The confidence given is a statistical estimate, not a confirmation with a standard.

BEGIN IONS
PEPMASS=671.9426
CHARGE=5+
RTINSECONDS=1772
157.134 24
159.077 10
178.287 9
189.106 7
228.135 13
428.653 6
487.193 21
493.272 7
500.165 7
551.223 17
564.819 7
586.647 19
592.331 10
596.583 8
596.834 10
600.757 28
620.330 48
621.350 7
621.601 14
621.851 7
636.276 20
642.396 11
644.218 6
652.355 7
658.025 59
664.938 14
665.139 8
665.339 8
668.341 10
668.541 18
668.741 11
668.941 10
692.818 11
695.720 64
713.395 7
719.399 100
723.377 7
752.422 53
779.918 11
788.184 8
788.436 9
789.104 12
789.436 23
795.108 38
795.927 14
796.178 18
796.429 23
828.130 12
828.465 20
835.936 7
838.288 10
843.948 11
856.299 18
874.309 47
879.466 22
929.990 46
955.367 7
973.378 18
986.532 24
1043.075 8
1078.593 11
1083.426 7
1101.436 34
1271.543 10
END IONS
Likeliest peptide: DAN(-nh3)DTGSTEVQVALLTAQINHLQGHFAEHKK - speculative, 35%
Annotation: y12(2+) = 723.377, y13(2+) = 779.918, y14(2+) = 843.948, y15(2+) = 879.466, y15(3+) = 586.647, y16(2+) = 929.990, y16(3+) = 620.330, y17(2+) = 986.532, y17(3+) = 658.025, y18(2+) = 1043.075, y18(3+) = 695.720, y19(2+) = 1078.593, y19(3+) = 719.399, y20(3+) = 752.422, y21(3+) = 795.108, y22(3+) = 828.130, b5 = 500.165, b7 = 644.218, b9 = 874.309, b10 = 973.378, b11 = 1101.436, b13 = 1271.543, b9-H2O = 856.299, b10-H2O = 955.367, b11-H2O = 1083.426, a2 = 159.077, precursor-H2O(5+) = 668.341, precursor-NH3(5+) = 668.541, internal VQ = 228.135, precursor-NH3(5+) M+1 = 668.741, precursor-NH3(5+) M+2 = 668.941, y22(3+) M+1 = 828.465

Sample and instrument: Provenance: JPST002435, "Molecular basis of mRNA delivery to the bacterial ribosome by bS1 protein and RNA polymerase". Sample: Escherichia coli. The sample: fraction: peptide SEC fraction 6. Digestion: trypsin. These are HCD spectra acquired on Orbitrap Fusion Lumos.